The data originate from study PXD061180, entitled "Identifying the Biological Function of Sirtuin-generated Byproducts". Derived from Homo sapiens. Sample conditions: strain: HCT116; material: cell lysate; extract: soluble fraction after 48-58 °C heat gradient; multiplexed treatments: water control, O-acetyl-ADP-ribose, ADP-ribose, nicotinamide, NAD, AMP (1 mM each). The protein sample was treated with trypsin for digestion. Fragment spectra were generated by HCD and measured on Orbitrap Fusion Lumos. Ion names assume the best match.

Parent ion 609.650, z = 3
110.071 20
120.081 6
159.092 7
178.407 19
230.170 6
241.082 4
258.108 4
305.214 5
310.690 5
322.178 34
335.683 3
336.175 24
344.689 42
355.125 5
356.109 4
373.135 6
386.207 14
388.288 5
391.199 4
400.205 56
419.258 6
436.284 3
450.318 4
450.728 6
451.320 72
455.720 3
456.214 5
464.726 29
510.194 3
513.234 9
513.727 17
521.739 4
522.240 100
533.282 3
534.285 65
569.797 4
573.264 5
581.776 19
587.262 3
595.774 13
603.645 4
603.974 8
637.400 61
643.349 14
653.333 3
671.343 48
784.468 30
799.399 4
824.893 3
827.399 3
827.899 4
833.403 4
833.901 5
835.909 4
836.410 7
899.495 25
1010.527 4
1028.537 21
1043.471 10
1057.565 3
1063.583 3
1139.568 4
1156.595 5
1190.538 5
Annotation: y1 = 451.32 | y2 = 637.40 | y3 = 784.47 | y4 = 899.50 | y5 = 1028.54 | y6 = 1156.60 | b1 = 419.26 | b2 = 534.29 | b3 = 671.34 | b3^2 = 336.18 | b4 = 799.40 | b4^2 = 400.21 | b5^2 = 464.73 | b6 = 1043.47 | b6^2 = 522.24 | b7 = 1190.54 | b7^2 = 595.77 | y2-17^2 = 310.69 | y5-18 = 1010.53 | y6-17 = 1139.57 | y6-18^2 = 569.80 | b3-18 = 653.33 | b4-18^2 = 391.20 | b5-18^2 = 455.72 | b5-17^2 = 456.21 | b6-18^2 = 513.23 | b6-17^2 = 513.73 | b7-17^2 = 587.26 | a3 = 643.35 | parent-18^3 = 603.65 | parent-17^3 = 603.97 | QE internal = 258.11 | QED-18 internal = 355.13 | QED internal = 373.14 | DHQE internal = 510.19 | imm(H) = 110.07 | imm(F) = 120.08 | imm(W) = 159.09 | cleaved tag = 305.21
Interpretation: [+304.2071]-NDHQEDFWK[+304.2071] - secure
Share of listed intensity explained: 77%
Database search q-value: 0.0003
Source protein: Aminopeptidase B (RNPEP, Q9H4A4)
Protein's organism: Homo sapiens
Precursor neutral mass: 1825.928 Da
Order not shown by the fragments: none